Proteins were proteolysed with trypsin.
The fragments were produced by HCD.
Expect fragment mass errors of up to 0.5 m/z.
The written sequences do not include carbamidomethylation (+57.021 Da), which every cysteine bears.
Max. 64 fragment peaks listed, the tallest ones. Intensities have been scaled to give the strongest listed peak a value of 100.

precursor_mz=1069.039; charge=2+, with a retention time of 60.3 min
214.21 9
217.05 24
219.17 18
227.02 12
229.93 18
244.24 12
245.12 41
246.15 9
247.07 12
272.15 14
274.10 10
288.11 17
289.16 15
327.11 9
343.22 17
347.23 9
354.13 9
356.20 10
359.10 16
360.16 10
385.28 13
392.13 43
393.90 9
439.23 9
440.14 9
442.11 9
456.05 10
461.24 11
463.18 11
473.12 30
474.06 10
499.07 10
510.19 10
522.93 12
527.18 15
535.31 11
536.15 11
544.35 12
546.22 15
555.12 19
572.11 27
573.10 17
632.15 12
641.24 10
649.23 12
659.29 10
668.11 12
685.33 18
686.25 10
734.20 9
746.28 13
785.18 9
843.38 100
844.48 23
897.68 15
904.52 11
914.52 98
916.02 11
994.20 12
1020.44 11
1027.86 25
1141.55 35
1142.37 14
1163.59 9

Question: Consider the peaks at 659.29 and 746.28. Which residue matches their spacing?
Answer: The match is serine (S): gap 86.99, residue mass 87.03.

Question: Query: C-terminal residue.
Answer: Arginine, i.e. R.

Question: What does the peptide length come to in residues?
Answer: Its length is 19 residues.

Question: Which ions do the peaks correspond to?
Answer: 288.11 -> y2 | 546.22 -> y4 | 659.29 -> y5 | 746.28 -> y6 | 843.38 -> y7 | 914.52 -> y8 | 1141.55 -> y10 | 245.12 -> b2 | 392.13 -> b3 | 227.02 -> b2-H2O | 473.12 -> b4-H2O | 217.05 -> a2 | 463.18 -> a4 | 474.06 -> b4-H2O iso1 | 844.48 -> y7 iso1 | 1142.37 -> y10 iso1

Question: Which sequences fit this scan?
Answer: LMFVTDSAMNIAPSLEELR
P(correct): 0.99

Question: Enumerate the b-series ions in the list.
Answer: b2 and b3.

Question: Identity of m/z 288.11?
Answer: That peak, m/z 288.11, is y2: the last 2 residues (LR), charge 1+.

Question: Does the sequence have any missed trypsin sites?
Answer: Zero.

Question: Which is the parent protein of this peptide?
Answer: Probable phosphate butyryltransferase (yqiS, P54530), residues 132 to 150.